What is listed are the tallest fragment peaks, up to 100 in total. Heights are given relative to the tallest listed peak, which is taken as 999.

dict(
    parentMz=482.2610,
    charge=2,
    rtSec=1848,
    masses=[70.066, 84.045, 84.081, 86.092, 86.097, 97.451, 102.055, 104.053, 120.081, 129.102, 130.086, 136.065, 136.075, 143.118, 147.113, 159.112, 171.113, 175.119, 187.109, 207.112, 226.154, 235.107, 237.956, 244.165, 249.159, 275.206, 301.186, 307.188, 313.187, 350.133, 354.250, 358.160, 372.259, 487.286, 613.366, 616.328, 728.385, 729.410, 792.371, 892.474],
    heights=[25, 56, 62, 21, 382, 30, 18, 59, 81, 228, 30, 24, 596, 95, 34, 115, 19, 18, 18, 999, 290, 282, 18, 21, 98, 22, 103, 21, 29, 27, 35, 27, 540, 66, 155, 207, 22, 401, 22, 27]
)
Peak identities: 147.113 is y1 +K, 275.206 is y2 +K, 372.259 is y3 +P, 487.286 is y4 +D, 616.328 is y5 +E, 729.410 is y6 +I, 892.474 is y7 +Y, 235.107 is b2 +AY, 129.102 is y1-18, 130.086 is y1-17, 354.250 is y3-18, 207.112 is a2, 226.154 is internal PK, 358.160 is internal IED, 70.066 is P immonium, 84.045 is E-18 immonium, 84.081 is K-17 immonium, 86.097 is L/I immonium, 102.055 is E immonium, 136.075 is Y immonium
Top hit: AYIEDPKK
How sure: 99%
Modified residues: none
Precursor mass error: +0.2 ppm
Intensity explained: 81%
Observed mass: 962.507 Da
Residues whose order the peaks leave open: none

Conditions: Enzyme: trypsin. The mass spectrometer used for acquisition was Q Exactive Plus.